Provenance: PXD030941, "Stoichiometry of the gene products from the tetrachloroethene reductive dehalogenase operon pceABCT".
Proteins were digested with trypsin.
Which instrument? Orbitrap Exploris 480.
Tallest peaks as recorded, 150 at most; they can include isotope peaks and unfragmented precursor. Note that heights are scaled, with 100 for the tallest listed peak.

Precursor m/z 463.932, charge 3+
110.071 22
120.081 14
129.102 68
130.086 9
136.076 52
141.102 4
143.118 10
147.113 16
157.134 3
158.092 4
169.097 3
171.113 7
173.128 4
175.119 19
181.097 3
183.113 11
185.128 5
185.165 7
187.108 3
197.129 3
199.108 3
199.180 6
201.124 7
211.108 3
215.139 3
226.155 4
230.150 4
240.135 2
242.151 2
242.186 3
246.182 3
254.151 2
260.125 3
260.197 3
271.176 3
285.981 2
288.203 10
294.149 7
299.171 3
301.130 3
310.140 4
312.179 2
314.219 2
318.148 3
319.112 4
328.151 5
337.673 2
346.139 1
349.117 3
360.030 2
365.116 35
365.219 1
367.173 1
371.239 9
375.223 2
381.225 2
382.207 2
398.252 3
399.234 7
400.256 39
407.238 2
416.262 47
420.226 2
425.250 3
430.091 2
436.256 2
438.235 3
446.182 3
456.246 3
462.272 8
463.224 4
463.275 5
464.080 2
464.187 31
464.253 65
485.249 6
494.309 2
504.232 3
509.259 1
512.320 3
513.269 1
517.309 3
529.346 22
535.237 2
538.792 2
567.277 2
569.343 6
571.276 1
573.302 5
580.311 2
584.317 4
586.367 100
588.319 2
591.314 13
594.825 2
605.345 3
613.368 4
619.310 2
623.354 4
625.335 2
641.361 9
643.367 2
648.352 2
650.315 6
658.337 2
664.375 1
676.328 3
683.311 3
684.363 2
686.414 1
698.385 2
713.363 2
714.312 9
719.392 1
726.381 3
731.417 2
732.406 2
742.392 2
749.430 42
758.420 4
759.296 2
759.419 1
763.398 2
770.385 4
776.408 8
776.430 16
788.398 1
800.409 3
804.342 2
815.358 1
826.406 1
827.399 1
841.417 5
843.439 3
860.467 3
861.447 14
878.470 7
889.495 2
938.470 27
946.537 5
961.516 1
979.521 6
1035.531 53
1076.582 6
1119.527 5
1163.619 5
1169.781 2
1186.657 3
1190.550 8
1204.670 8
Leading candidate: GKKPTEYGIQLR
Conf.: 99%
Could also be: none
Order taken from the database: G1-K2
Interpreted peaks: 136.076 = immonium Y, 158.092 = y1-NH3, 169.097 = b2-NH3, 175.119 = y1, 271.176 = y2-NH3, 288.203 = y2, 299.171 = int(GIQ), 310.140 = int(PTE-H2O), 312.179 = b6-H2O 2+, 314.219 = b3, 328.151 = int(PTE), 375.223 = y6 2+, 398.252 = y3-H2O, 399.234 = y3-NH3, 416.262 = y3, 456.246 = int(KPTE), 494.309 = b5-H2O, 512.320 = b5, 529.346 = y4, 538.792 = y9 2+, 569.343 = y5-NH3, 586.367 = y5, 613.368 = a6, 623.354 = b6-H2O, 641.361 = b6, 732.406 = y6-NH3, 749.430 = y6, 843.439 = b8-H2O, 860.467 = y7-H2O, 861.447 = b8, 878.470 = y7, 961.516 = y8-H2O, 979.521 = y8, 1076.582 = y9, 1186.657 = y10-H2O, 1204.670 = y10